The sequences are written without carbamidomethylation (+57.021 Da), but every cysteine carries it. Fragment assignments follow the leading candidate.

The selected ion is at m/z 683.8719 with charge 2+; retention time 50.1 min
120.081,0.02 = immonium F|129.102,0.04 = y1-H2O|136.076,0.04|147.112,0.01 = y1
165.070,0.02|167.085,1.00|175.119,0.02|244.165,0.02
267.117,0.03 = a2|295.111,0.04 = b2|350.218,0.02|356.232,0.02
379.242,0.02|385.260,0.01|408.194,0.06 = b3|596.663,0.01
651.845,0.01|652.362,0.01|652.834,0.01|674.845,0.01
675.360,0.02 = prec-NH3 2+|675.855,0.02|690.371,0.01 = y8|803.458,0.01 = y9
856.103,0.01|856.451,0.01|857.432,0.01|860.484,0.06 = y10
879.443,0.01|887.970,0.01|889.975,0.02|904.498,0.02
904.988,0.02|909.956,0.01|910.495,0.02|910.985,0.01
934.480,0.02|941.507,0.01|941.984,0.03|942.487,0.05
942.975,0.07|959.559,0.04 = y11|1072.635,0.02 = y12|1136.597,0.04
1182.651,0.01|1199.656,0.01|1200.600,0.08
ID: M[Oxidation]FLVGLTGGIASGK, probability 90%
Modifications: oxidation on M1
Chemical formula: C61H103N15O18S
Theoretical neutral mass: 1365.7326 Da
Precursor mass error: -2.5 ppm
Share of listed intensity explained: 17%
Bonds covered: 6 of 13
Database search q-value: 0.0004
Protein match: Dephospho-CoA kinase domain-containing protein (DCAKD, Q8WVC6)
Taxon: Homo sapiens
Stretches of unproven order: M1-F2, T7-G13

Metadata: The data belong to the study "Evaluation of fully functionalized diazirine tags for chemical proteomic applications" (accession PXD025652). Sample species: Homo sapiens. Cleaved with trypsin. Instrument: Orbitrap Fusion Lumos; fragmentation: HCD.